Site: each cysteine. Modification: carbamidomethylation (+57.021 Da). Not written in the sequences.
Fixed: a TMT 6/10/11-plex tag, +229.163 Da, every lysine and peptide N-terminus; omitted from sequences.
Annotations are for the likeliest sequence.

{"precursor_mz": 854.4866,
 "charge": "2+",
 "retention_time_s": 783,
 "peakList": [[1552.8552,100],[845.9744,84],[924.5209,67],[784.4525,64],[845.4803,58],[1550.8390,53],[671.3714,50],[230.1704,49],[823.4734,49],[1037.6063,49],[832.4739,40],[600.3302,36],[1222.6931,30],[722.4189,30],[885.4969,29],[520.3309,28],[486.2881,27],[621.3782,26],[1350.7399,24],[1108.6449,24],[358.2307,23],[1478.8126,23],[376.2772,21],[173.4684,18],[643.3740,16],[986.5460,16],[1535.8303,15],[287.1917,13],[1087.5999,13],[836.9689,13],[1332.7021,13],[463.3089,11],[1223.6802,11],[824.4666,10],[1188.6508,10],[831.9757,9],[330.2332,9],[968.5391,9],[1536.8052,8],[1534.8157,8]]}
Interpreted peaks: {"y1 +K": 376.2772, "y2 +S": 463.3089, "y3 +G": 520.3309, "y4 +T": 621.3782, "y5 +T": 722.4189, "y6 +T": 823.4734, "y7 +T": 924.5209, "y8 +L": 1037.6063, "y9 +A": 1108.6449, "y10 +N": 1222.6931, "y11 +Q": 1350.7399, "b1 +G": 287.1917, "b2 +A": 358.2307, "b3 +Q": 486.2881, "b4 +N": 600.3302, "b5 +A": 671.3714, "b6 +L": 784.4525, "b7 +T": 885.4969, "b8 +T": 986.5460, "b9 +T": 1087.5999, "b10 +T": 1188.6508, "b12 +GS": 1332.7021, "b8-H2O": 968.5391, "a2": 330.2332, "a5": 643.3740, "precursor-H2O²⁺": 845.4803, "precursor-NH3²⁺": 845.9744, "tag ion": 230.1704}
Rank 1: GAQNALTTTTGSK (near certain, 99%)
Monoisotopic mass: 1706.9569 Da | Mass error: +1.0 ppm | Intensity explained: 74% | Cleavages seen: 12 of 12

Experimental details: The sample was obtained from Chlamydomonas reinhardtii. Sample conditions: material: extracellular vesicles from culture medium. enzyme=trypsin. Acquired on Orbitrap Fusion with HCD.